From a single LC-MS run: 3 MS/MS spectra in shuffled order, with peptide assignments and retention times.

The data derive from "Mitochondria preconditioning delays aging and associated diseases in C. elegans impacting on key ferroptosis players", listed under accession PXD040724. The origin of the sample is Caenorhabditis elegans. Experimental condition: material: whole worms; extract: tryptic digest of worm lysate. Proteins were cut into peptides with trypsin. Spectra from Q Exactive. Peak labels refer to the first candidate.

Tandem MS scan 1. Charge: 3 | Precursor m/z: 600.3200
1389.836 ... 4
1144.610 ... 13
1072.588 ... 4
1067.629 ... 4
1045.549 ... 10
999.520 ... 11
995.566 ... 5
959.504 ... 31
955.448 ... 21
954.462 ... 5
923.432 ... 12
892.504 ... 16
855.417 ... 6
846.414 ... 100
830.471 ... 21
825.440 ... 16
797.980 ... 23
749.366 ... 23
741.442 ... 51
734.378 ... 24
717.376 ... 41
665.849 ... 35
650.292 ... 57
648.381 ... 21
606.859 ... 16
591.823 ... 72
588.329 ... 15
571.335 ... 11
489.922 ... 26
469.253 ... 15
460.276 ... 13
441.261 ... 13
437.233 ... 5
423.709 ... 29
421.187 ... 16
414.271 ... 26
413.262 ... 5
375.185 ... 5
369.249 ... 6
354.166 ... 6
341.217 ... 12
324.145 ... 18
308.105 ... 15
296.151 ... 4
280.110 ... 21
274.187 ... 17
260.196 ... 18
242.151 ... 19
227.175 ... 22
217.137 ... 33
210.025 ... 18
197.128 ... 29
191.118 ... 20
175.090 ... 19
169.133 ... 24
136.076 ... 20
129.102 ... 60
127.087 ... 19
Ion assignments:
* 846.414 = y7
* 650.292 = y5
* 665.849 = y11++
* 423.709 = y7++
* 489.922 = y12+++
* 734.378 = y12++
* 749.366 = y6
* 191.118 = a2
* 274.187 = y2
* 825.440 = b7
* 469.253 = b4
* 441.261 = a4
* 1144.610 = y10
* 1045.549 = y9
* 375.185 = y6++
Assignment: AFIHWVAKPVSC[Carbamidomethyl]EVR
Conf.: 99%
RT (min): 72.0

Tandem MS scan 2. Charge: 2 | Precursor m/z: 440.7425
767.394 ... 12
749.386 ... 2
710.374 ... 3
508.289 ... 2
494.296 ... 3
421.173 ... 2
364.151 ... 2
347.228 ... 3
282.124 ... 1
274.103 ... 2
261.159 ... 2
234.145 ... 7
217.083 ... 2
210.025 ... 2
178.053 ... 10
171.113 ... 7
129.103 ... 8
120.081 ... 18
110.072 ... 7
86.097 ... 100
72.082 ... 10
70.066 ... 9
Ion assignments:
* 86.097 = imm L/I
* 120.081 = imm F
* 767.394 = y7
* 129.103 = y1-H2O
* 171.113 = b2
* 234.145 = y2
* 710.374 = y6
* 494.296 = y4
* 347.228 = y3
* 364.151 = internal SEF
* 421.173 = internal GSEF
* 217.083 = internal SE
* 749.386 = y7-H2O
* 274.103 = internal GSE
* 261.159 = internal FL
Assignment: IGSEFLSK
Conf.: 99%
RT (min): 55.4

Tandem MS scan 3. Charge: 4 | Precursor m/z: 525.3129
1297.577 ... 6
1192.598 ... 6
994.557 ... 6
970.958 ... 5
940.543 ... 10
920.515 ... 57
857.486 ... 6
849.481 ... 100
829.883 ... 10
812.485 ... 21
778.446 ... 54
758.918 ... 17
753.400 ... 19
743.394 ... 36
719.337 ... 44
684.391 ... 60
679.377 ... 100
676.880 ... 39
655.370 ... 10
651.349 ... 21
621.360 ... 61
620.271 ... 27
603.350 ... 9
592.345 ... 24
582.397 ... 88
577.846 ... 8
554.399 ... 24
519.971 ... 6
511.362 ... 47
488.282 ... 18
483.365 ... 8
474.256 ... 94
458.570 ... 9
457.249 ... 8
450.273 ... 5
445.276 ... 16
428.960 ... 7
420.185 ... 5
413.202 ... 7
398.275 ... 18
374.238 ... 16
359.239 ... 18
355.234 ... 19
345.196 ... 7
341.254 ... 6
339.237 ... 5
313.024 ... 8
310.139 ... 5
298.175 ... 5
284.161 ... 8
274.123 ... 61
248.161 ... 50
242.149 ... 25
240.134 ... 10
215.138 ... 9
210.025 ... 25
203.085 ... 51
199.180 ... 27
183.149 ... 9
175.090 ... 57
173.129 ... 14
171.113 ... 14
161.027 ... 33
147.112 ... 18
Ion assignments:
* 474.256 = y4
* 582.397 = b6
* 621.360 = y11++
* 684.391 = y6
* 248.161 = y2
* 511.362 = b5
* 676.880 = y12-NH3++
* 242.149 = internal GLA
* 554.399 = a6
* 812.485 = y7
* 355.234 = internal LGLA
* 147.112 = y1
* 398.275 = b4
* 758.918 = y13++
* 940.543 = y8
* 577.846 = y10++
* 483.365 = a5
* 341.254 = b3
* 339.237 = internal KPI
Assignment: KVLGLAFQSTLQKPIPETK
Conf.: 99%
Looks chimeric with: MAAVSFANLK/2 at m/z 526.28, with b2 203.085, b3 274.123, y3 374.238, y4 445.276, y5 592.345, y6 679.377, y7 778.446, y8 849.481, y9 920.515
RT (min): 85.5